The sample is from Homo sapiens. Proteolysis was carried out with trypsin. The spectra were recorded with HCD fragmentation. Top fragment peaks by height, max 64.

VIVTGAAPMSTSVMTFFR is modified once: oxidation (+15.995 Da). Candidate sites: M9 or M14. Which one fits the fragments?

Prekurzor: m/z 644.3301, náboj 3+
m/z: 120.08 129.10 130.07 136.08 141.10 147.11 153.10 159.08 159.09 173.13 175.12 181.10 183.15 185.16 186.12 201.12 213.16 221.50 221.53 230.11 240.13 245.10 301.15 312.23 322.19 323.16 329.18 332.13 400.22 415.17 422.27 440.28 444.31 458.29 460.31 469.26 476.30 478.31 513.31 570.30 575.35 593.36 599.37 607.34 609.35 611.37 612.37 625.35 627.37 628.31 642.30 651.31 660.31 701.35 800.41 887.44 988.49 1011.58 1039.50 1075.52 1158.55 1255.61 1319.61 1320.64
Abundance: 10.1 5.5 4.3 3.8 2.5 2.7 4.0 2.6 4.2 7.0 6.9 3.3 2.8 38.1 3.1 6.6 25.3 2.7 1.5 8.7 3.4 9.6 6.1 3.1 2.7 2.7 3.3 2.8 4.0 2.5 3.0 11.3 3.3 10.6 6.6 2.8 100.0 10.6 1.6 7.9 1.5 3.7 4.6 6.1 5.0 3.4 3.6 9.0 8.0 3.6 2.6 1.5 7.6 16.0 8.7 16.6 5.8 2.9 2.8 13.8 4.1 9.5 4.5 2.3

The answer is M9, corresponding to VIVTGAAPM[+15.9949]STSVMTFFR. ion(s): y5 at 701.35, y7 at 887.44 and y9 at 1075.52 | fits: M9 | does not fit: M14.

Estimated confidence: near certain
Fragment annotation:
185.16  a2
213.16  b2
887.44  y7
701.35  y5
1075.52  y9
120.08  immonium F
1255.61  y11-64
230.11  TGA internal
800.41  y6
570.30  y4
660.31  y11(2+)
175.12  y1
301.15  TGAA internal
988.49  y8
1319.61  y11
628.31  y11-64(2+)
612.37  b7
240.13  AAP internal
329.18  VTGA internal
312.23  b3
469.26  y3
332.13  PM[+15.9949]S internal
322.19  y2
651.31  y11-18(2+)